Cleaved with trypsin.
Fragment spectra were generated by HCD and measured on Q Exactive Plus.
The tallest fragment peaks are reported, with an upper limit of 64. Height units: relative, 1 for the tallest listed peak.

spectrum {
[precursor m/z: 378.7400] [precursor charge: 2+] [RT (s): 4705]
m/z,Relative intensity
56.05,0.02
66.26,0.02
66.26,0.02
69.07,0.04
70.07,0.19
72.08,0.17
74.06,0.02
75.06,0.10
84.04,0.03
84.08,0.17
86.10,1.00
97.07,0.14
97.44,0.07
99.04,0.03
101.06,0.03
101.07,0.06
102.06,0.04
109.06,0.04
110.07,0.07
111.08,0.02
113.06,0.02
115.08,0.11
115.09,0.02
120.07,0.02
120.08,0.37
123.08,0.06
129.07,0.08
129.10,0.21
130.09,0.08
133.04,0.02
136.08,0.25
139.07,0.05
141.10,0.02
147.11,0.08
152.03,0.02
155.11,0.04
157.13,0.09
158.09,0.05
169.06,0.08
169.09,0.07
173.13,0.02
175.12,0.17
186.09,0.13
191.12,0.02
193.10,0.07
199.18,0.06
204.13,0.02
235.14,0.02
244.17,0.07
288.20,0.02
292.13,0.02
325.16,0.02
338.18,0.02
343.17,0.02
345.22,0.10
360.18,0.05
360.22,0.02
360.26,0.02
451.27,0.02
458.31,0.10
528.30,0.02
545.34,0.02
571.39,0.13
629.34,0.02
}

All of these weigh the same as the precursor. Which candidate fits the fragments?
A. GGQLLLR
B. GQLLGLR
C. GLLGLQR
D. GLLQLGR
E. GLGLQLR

GQLLGLR, choice B. Matched fragment ions of the b and y series: 2 for A, 6 for B, 1 for C, 2 for D and 2 for E.

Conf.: confident
Ion assignments: immonium Q-NH3 (84.04), immonium L/I (86.10), immonium Q (101.07), a2 (158.09), b2-NH3 (169.06), y1 (175.12), b2 (186.09), y2 (288.20), y3 (345.22), b5-H2O (451.27), y4 (458.31), y5 (571.39)